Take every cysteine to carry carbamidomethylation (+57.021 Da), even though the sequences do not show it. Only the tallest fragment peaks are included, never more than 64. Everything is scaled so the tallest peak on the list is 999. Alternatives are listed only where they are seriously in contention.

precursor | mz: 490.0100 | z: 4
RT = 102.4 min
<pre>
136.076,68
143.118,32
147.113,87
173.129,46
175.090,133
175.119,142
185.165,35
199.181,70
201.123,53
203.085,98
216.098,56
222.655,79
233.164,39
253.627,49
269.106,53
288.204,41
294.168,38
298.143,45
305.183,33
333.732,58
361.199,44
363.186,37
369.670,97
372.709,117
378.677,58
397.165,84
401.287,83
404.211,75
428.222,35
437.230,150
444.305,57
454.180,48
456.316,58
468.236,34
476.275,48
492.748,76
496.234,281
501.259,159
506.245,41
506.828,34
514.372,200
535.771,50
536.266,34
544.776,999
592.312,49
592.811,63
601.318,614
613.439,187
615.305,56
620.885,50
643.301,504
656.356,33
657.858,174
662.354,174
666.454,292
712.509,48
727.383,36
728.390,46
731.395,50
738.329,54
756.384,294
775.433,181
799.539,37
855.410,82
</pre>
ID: HMGAVFLLSQEAGGDLRR
Reliability: 0.99
Theoretical neutral mass: 1956.0000 Da; Intensity explained: 61%; Backbone bonds with an ion: 11 of 17; Residues whose order the peaks leave open: H1-M2, G3-A4, A12-D15, L16-R17
Ions assigned:
173.129	internal LS-CO
175.119	y1
201.123	internal LS
216.098	internal SQ
222.655	y3^2+
269.106	b2
372.709	y7^2+
397.165	b4
428.222	y8-H2O^2+
437.230	y8^2+
444.305	y3
468.236	a5
492.748	y9-NH3^2+
496.234	b5
501.259	y9^2+
535.771	y10-H2O^2+
536.266	y10-NH3^2+
544.776	y10^2+
592.312	y11-H2O^2+
592.811	y11-H2O^2+ iso1
601.318	y11^2+
615.305	a6
643.301	b6
657.858	y12^2+
727.383	y7-NH3
728.390	a7
731.395	y13^2+
756.384	b7

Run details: Organism of origin: Homo sapiens. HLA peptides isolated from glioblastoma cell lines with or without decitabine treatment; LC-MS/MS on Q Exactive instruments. Conditions of this sample: material: glioblastoma cell line cells. The technique used to fragment the peptides was HCD.